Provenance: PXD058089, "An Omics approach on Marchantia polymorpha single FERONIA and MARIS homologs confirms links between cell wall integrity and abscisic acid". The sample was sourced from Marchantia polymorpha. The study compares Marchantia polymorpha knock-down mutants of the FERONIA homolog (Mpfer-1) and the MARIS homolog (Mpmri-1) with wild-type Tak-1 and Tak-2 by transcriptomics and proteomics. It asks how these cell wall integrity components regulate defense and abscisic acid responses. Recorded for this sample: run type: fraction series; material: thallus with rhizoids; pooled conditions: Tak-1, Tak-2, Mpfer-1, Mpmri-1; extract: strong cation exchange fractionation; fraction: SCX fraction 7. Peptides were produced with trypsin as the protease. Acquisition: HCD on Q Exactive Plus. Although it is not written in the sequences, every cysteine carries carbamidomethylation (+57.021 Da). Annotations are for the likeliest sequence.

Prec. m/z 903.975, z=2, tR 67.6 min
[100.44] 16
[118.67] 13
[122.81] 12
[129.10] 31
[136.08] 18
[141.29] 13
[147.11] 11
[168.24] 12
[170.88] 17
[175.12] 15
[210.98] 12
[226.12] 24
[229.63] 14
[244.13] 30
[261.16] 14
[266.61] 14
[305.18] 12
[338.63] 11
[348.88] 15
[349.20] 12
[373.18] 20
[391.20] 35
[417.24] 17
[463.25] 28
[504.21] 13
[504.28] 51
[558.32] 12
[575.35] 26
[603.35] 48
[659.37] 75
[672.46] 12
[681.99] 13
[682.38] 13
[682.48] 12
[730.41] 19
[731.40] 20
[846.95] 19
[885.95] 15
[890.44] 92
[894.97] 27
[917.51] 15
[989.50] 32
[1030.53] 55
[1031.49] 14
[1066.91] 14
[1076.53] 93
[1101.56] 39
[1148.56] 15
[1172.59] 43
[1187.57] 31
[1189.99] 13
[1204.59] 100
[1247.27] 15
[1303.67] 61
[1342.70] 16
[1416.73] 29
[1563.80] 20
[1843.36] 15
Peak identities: 147.11: y(1); 305.18: y(3); 463.25: y(5); 659.37: y(7); 730.41: y(8); 890.44: y(9); 989.50: y(10); 1076.53: y(11); 1204.59: y(12); 1303.67: y(13); 1416.73: y(14); 1563.80: y(15); 244.13: b(2); 391.20: b(3); 504.28: b(4); 603.35: b(5); 731.40: b(6); 917.51: b(8); 1148.56: b(10); 129.10: y(1)-H2O; 1187.57: y(12)-NH3; 226.12: b(2)-H2O; 373.18: b(3)-H2O; 575.35: a(5); 894.97: p-H2O(2+); 261.16: internal-FL
Leading candidate: DKFLVQSVCAPVGTSAK
Conf.: firm, 99%
Modified residues: only the fixed ones | Calculated monoisotopic mass: 1805.9346 Da | Share of listed intensity explained: 64% | Backbone bonds with an ion: 12 of 16 | Organism: Marchantia polymorpha